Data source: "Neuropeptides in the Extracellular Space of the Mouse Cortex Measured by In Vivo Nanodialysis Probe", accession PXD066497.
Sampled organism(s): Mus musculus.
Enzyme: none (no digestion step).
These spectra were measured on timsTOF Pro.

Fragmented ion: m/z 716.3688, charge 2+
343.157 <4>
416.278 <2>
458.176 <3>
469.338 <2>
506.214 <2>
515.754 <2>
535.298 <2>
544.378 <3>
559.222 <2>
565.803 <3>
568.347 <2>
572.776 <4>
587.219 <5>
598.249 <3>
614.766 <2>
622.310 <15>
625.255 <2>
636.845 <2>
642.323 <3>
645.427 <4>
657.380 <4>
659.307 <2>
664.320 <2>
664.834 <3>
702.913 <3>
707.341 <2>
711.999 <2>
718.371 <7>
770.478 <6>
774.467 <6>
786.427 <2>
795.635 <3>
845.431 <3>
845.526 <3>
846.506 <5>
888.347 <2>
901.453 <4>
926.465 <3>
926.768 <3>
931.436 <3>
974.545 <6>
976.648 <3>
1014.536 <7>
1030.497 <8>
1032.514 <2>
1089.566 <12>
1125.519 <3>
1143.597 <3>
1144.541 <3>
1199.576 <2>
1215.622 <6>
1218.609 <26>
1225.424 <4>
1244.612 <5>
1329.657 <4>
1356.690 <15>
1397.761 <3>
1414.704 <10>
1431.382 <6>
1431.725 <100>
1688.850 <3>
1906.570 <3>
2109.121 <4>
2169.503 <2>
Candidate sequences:
1. NVEDEAETKKVLG: confident
Mods: none
Molecular formula: C60H102N16O24
Monoisotopic mass: 1430.7253 Da
Precursor mass error: -1.6 ppm
Share of listed intensity explained: 57%
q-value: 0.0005
Identified fragments:
  416.278 y4
  544.378 y5 +K
  645.427 y6 +T
  774.467 y7 +E
  974.545 y9 +EA
  1089.566 y10 +D
  1218.609 y11 +E
  343.157 b3 +NVE
  458.176 b4 +D
  587.219 b5 +E
  888.347 b8 +AET
  1144.541 b10 +KK
  572.776 b10^2+
  622.310 b11^2+ +V
  1356.690 b12 +L
  1431.725 precursor